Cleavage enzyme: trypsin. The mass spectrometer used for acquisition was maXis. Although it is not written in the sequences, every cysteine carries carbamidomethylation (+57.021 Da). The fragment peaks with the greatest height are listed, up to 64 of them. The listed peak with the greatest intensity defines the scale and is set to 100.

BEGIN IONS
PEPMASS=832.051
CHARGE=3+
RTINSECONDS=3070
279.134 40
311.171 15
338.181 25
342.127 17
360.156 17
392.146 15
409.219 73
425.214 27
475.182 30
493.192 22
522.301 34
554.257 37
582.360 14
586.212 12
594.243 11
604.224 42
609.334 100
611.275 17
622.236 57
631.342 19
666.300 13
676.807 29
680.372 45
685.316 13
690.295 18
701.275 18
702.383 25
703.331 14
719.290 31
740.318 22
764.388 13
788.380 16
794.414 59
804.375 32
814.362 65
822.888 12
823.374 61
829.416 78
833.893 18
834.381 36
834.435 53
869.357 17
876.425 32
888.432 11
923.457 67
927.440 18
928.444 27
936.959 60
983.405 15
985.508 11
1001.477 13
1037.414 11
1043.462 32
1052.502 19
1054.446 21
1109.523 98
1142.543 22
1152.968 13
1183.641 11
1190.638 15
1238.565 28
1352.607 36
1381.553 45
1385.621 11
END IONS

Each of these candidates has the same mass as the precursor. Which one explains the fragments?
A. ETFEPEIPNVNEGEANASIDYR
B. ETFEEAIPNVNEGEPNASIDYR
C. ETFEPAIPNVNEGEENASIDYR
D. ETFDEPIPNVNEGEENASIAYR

Choose D, ETFDEPIPNVNEGEENASIAYR. Match counts for b and y ions: 1 for A, 1 for B, 2 for C and 21 for D.

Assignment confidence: 0.99
Interpreted peaks: internal-PNV (311.17), y2 (338.18), internal-DEP (342.13), b3-H2O (360.16), internal-FDE (392.15), y3 (409.22), internal-PNVN (425.21), b4-H2O (475.18), b4 (493.19), y4 (522.30), internal-PNVNE (554.26), a5 (594.24), b5-H2O (604.22), y5 (609.33), y11-NH3(2+) (611.28), b5 (622.24), y12(2+) (676.81), y6 (680.37), b6-H2O (701.28), b6 (719.29), y7 (794.41), b7-H2O (814.36), y15-H2O(2+) (822.89), y15-NH3(2+) (823.37), y16(2+) (888.43), y8 (923.46), y17-NH3(2+) (928.44), y17(2+) (936.96), y18(2+) (1001.48), b9 (1043.46), y9 (1052.50), y10 (1109.52), b10 (1142.54), y11 (1238.57), y12 (1352.61), b12 (1385.62)